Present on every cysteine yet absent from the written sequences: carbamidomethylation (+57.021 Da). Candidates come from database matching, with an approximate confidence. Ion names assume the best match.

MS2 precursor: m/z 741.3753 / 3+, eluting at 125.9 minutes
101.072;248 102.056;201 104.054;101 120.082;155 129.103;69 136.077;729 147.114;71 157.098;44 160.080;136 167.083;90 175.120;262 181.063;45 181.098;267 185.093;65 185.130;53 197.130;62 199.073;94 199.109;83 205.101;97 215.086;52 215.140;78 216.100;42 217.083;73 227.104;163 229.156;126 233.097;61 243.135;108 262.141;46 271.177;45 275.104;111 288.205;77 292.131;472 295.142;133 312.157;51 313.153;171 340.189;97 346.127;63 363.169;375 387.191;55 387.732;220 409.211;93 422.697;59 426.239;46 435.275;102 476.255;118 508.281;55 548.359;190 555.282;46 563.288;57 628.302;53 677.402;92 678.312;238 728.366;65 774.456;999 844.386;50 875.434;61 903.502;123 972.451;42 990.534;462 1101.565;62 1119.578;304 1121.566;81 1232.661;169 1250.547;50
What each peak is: 175.12: y1, 288.21: y2, 435.28: y3, 548.36: y4, 677.40: y5, 774.46: y6, 387.73: y6(2+), 903.50: y7, 990.53: y8, 1119.58: y9, 1232.66: y10, 292.13: b2, 363.17: b3, 476.26: b4, 563.29: b5, 678.31: b6, 271.18: y2-17, 1101.57: y9-18, 275.10: b2-17, 844.39: b8-18, 972.45: b9-18, 157.10: PS-28 internal, 167.08: PS-18 internal, 185.09: PS internal, 185.13: AL internal, 199.07: ES-18 internal, 199.11: EP-28 internal, 215.14: LE-28 internal, 216.10: SQ internal, 217.08: ES internal, 227.10: EP internal, 243.14: LE internal, 295.14: PSQ-18 internal, 313.15: PSQ internal, 340.19: PEL internal, 346.13: ESE internal, 387.19: ALSD internal, 426.24: PSQL internal, 555.28: PSQLE internal, 101.07: Imm-Q, 102.06: Imm-E, 120.08: Imm-F, 136.08: Imm-Y
First choice: YQALSDPSQLESEPELFIR - 0.99
Theoretical neutral mass: 2221.0903 Da; Intensity explained: 81%; Bonds covered: 15 of 18; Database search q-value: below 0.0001; Protein's organism: Candida albicans; Order not fixed by the main ion series: Y1-Q2, P7-Q9

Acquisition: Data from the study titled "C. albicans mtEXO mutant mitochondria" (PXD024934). The biological source of the sample is Candida albicans. Experimental condition: material: isolated mitochondria; extract: FASP trypsin digest. For digestion, trypsin was used. Instrument: LTQ Orbitrap Elite; fragmentation: HCD.